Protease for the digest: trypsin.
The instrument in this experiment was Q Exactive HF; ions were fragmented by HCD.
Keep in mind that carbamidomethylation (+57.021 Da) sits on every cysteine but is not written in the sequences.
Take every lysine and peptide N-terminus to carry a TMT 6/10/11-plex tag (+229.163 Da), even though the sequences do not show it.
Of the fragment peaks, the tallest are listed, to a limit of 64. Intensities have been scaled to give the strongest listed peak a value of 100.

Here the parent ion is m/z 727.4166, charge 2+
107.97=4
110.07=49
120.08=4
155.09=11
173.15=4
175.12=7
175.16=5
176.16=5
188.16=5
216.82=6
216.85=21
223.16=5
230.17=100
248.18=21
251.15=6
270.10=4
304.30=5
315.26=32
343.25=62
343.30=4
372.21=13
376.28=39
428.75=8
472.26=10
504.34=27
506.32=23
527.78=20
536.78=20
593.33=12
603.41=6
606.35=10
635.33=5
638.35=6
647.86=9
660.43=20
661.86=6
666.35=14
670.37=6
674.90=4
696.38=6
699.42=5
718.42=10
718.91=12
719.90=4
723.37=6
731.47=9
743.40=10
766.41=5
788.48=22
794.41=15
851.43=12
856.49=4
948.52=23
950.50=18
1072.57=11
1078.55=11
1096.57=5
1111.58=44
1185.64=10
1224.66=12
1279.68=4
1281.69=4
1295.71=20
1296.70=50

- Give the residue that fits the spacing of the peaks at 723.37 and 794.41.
  The match is alanine (A): gap 71.04, residue mass 71.04.

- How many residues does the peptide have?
  9 residues long.

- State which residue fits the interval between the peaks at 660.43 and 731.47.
  The match is alanine (A): gap 71.04, residue mass 71.04.

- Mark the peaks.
  230.17: intact tag, 315.26: a1, 343.25: b1, 376.28: y1, 504.34: y2, 506.32: b2, 603.41: y3, 638.35: a3, 660.43: y4, 666.35: b3, 723.37: b4, 731.47: y5, 766.41: a5, 788.48: y6, 794.41: b5, 851.43: b6, 948.52: y7, 950.50: b7, 1078.55: b8, 1111.58: y8

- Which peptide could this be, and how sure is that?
  IYCGAGVQK (almost certain)